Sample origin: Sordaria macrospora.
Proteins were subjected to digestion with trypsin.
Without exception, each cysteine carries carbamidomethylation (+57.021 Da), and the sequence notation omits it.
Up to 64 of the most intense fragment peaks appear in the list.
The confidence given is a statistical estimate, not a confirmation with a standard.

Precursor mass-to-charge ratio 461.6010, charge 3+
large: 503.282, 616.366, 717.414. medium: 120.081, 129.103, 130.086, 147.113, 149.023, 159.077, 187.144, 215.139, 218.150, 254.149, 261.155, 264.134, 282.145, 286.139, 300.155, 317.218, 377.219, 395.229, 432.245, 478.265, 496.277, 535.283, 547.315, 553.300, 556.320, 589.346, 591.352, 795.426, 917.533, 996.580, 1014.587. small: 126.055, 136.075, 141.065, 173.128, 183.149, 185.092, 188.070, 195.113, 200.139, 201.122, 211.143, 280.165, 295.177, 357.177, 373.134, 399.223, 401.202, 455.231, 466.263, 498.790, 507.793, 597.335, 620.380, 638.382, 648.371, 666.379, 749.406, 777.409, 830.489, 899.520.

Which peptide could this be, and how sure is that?
ASLPPSLTIADVAK, very high

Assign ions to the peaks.
147.113 [y1+], 218.150 [y2+], 317.218 [y3+], 432.245 [y4+], 503.282 [y5+], 616.366 [y6+], 717.414 [y7+], 830.489 [y8+], 917.533 [y9+], 1014.587 [y10+], 507.793 [y10++], 556.320 [y11++], 159.077 [b2+], 466.263 [b5+], 553.300 [b6+], 666.379 [b7+], 129.103 [y1-H2O+], 130.086 [y1-NH3+], 200.139 [y2-H2O+], 201.122 [y2-NH3+], 899.520 [y9-H2O+], 996.580 [y10-H2O+], 498.790 [y10-H2O++], 547.315 [y11-H2O++], 141.065 [b2-H2O+], 254.149 [b3-H2O+], 535.283 [b6-H2O+], 648.371 [b7-H2O+], 638.382 [a7+], 183.149 [LP-CO internal], 185.092 [PS internal], 187.144 [LT-CO internal], 195.113 [PP internal], 211.143 [LP internal], 215.139 [LT internal], 264.134 [PPS-H2O internal], 282.145 [PPS internal], 286.139 [ADV internal], 300.155 [IAD internal], 357.177 [ADVA internal], 395.229 [SLPP internal], 399.223 [PSLT internal], 401.202 [TIAD internal], 496.277 [PPSLT internal]

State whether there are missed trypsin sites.
Missed cleavages: none.

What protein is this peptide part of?
60S ribosomal protein L38 (SMACR_03089, A0A8S8ZGZ8), residues 60 to 73.

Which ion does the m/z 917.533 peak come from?
The ion y9+ gives the peak at m/z 917.533; it corresponds to the last 9 residues (SLTIADVAK), charge 1+.